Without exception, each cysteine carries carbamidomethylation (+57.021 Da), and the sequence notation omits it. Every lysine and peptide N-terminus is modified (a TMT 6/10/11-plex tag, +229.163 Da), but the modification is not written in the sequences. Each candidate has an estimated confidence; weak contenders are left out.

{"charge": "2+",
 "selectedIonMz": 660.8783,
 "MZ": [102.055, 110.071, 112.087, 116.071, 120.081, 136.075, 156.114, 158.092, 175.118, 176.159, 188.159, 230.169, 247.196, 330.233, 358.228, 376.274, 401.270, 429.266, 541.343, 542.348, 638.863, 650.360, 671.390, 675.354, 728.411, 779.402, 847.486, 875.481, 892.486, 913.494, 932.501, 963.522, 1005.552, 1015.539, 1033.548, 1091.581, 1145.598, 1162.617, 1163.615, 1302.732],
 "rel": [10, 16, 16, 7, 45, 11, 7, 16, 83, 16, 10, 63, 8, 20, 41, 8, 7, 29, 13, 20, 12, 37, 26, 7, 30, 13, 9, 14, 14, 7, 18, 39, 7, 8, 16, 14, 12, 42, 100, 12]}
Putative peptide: QAIEGFGTLR - 0.99
Precursor error: +1.5 ppm | Matched intensity: 66% | Bond coverage: 9 of 9 | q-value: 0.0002 | Species: Nematostella vectensis | Neutral mass: 1319.742 Da | Residues whose order the peaks leave open: none
Peak identities:
175.12: y1
650.36: y6
779.40: y7
892.49: y8
963.52: y9
358.23: b1
429.27: b2
542.35: b3
671.39: b4
728.41: b5
875.48: b6
932.50: b7
1033.55: b8
158.09: y1-NH3
1015.54: b8-H2O
330.23: a1
401.27: a2
847.49: a6
1005.55: a8
102.06: E immonium
112.09: R-NH3 immonium
120.08: F immonium
230.17: tag ion

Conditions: The biological material was derived from Nematostella vectensis. Sample conditions: material: decellularized mesoglea (extracellular matrix). Protease for the digest: trypsin. Instrument of acquisition: Q Exactive.